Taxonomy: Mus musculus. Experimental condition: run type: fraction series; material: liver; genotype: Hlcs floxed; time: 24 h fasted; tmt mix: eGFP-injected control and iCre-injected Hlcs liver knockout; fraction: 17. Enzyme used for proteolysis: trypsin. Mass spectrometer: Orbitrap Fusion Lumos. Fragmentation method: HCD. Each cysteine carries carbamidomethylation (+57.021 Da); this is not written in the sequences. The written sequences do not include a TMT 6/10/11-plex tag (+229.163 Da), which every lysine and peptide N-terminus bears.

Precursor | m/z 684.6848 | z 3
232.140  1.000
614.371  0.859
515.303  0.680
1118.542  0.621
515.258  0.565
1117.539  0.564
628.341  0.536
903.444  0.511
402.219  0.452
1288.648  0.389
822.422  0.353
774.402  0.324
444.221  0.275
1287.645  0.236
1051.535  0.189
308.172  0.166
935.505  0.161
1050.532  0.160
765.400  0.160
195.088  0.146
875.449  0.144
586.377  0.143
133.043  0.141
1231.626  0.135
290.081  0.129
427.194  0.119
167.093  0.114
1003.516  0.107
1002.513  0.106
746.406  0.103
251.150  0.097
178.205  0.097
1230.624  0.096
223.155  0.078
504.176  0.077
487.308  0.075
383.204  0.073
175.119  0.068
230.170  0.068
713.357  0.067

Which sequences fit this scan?
GDLVCEVDLGHLAPDGR (confidence 0.99)

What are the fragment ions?
imm. C(cam) 133.043
internal GH-CO 167.093
y1 175.119
internal GH 195.088
internal HL-CO 223.155
whole tag 230.170
y2 232.140
internal HL 251.150
internal CE 290.081
internal LGH 308.172
y7²⁺ 383.204
b2 402.219
y4-NH3 427.194
y4 444.221
a3 487.308
internal CEVD 504.176
y5 515.258
b3 515.303
a4 586.377
b4 614.371
y6 628.341
a5 746.406
y7 765.400
b5 774.402
y8 822.422
a6 875.449
b6 903.444
y9 935.505
b7 1002.513
b7 iso1 1003.516
y10 1050.532
y10 iso1 1051.535
b8 1117.539
b8 iso1 1118.542
b9 1230.624
b9 iso1 1231.626
b10 1287.645

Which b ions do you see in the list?
b2, b3, b4, b5, b6, b7, b8, b9 and b10.